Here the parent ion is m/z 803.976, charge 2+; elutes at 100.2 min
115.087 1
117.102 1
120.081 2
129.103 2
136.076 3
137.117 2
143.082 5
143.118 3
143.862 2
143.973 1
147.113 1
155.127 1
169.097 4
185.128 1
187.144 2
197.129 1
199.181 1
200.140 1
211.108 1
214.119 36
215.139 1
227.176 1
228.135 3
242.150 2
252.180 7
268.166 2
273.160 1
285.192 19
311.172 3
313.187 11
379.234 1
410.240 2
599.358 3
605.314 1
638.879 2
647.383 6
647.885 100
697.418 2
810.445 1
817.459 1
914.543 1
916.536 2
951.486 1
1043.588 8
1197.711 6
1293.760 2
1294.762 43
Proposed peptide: AAAVPPALVVLSHEPK(+8.01) (very strong, 99%)
Molecular formula: C68[13C]6H123N17[15N]2O20; Cleavages seen: 9 of 15; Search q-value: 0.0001; Species: Drosophila melanogaster; Measured neutral mass: 1605.937 Da; Order not fixed by the main ion series: P6-L8, V10-L11, S12-E14
Assignments:
m/z 647.885: y12++
m/z 1294.762: y12
m/z 214.119: b3
m/z 285.192: a4
m/z 313.187: b4
m/z 252.180: y2
m/z 1197.711: y11
m/z 143.082: b2
m/z 169.097: int(PA)
m/z 599.358: y11++
m/z 697.418: y13++
m/z 268.166: int(AVP)
m/z 410.240: b5
m/z 916.536: y8
m/z 638.879: y12-H2O++
m/z 242.150: int(AAV)
m/z 137.117: y1-H2O
m/z 197.129: int(VP)
m/z 155.127: y1
m/z 185.128: int(AL)
m/z 817.459: y7
m/z 605.314: y5
m/z 379.234: int(PPAL)
m/z 115.087: a2

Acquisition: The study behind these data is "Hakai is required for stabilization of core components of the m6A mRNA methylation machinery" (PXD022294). Species sampled: Drosophila melanogaster. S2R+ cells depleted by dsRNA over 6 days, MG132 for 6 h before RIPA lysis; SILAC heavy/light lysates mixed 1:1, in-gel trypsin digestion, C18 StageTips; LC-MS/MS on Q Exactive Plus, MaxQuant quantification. The sample was digested using trypsin. The measurements used Q Exactive Plus as the mass spectrometer and HCD for fragmentation.